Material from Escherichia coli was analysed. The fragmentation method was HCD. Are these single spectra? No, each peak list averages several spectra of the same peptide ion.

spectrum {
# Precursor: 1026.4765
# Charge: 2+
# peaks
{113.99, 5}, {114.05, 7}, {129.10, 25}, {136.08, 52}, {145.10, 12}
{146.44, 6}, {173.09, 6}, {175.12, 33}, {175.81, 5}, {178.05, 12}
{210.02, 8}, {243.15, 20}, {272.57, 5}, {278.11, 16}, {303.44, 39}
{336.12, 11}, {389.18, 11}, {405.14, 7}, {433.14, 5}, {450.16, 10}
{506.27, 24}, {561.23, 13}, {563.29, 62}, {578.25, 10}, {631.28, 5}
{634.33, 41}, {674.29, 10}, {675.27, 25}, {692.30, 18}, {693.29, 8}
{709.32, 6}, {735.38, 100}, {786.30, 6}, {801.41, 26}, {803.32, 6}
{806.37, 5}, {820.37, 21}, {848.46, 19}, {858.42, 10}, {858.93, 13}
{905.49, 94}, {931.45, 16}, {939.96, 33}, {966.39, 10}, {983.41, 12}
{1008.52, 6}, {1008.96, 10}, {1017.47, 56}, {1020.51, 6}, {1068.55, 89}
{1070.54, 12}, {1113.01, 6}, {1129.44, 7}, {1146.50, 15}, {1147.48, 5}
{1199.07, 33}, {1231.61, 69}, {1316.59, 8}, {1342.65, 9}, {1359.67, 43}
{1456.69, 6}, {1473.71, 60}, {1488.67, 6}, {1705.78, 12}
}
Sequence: GDYN(deam)KNQYYGITAGPAYR
Assignment confidence: very likely, 85%
Could also be: GDYNKN(deam)QYYGITAGPAYR (long shot, 15%)
These differ only in where the modification sits.
Modifications: deamidation on N4
Theoretical neutral mass: 2050.9385 Da
Bond coverage: 13 of 17
Protein's organism: Escherichia coli
Residues whose order the peaks leave open: G1-Y3, P15-Y17
Annotation for the first candidate: 136.08 is imm Y, 145.10 is int. TA-CO, 173.09 is int. TA, 175.12 is y_1, 243.15 is int. KN, 336.12 is b_3, 389.18 is int. GPAY, 433.14 is b_4-H2O, 506.27 is y_4, 561.23 is b_5-H2O, 563.29 is y_5, 634.33 is y_6, 675.27 is b_6-H2O, 693.29 is b_6, 735.38 is y_7, 801.41 is y_14++, 803.32 is b_7-H2O, 848.46 is y_8, 858.93 is y_15++, 905.49 is y_9, 931.45 is y_16-H2O++, 966.39 is b_8-H2O, 1017.47 is precursor-H2O++, 1068.55 is y_10, 1147.48 is b_9, 1231.61 is y_11, 1342.65 is y_12-NH3, 1359.67 is y_12, 1456.69 is y_13-NH3, 1473.71 is y_13